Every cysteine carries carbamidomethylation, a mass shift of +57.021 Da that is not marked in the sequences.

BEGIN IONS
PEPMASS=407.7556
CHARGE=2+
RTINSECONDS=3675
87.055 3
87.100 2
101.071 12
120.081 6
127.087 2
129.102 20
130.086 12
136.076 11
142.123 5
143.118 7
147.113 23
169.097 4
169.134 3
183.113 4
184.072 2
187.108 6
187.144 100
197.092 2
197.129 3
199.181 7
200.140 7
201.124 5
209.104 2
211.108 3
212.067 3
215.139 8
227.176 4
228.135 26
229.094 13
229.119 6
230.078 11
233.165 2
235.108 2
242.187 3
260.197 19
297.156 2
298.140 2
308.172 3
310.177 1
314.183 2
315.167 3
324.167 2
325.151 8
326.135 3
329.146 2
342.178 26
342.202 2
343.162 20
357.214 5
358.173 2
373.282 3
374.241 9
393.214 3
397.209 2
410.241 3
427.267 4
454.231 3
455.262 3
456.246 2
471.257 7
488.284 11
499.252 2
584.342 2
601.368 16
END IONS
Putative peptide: VNDLILK
Estimated probability: 0.55
Neutral mass: 813.497 Da
Explained peaks: immonium N = 87.055, y1-H2O = 129.102, y1-NH3 = 130.086, y1 = 147.113, b2-NH3 = 197.092, y2-H2O = 242.187, y2 = 260.197, b3 = 329.146, y3 = 373.282

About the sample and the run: The sample is from Fusobacterium nucleatum subsp. nucleatum ATCC 23726. Sample conditions: strain: ATCC 23726; material: cells; genome: NZ_CP028109.1. Peptides were produced with trypsin as the protease. The instrument in this experiment was Orbitrap Fusion; ions were fragmented by HCD.